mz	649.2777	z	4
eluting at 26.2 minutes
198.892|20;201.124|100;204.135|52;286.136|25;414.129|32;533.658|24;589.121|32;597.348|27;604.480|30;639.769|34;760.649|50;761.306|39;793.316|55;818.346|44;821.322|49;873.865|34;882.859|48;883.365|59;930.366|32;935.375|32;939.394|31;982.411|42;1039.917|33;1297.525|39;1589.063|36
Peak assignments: y2 at 204.135, y8 at 821.322, y9 at 935.375, y15^2 at 818.346, y16^2 at 882.859, y18^2 at 982.411, y19^2 at 1039.917, y22^3 at 760.649, b2 at 201.124, b13 at 1297.525, y16-H2O^2 at 873.865, y16^2 isotope at 883.365
Best candidate: SLNGGSDAQESNHPQHNGDSNEDGK - good, 90%
Modifications: none; Chemical formula: C100H152N36O46; Mass error: +6.0 ppm; Matched intensity: 58%; Bonds covered: 10 of 24; Protein's organism: Mus musculus; Order taken from the database: S1-L2, G4-S6, A8-Q9, S11-H13, P14-H16, G18-D23, G24-K25

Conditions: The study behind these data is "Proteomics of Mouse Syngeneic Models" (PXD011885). The biological source of the sample is Mus musculus. Experimental condition: strain: EL4; tumor type: T cell lymphoma; extract: membrane-enriched fraction. Digestion enzyme: trypsin. Which instrument and fragmentation? Q Exactive and HCD.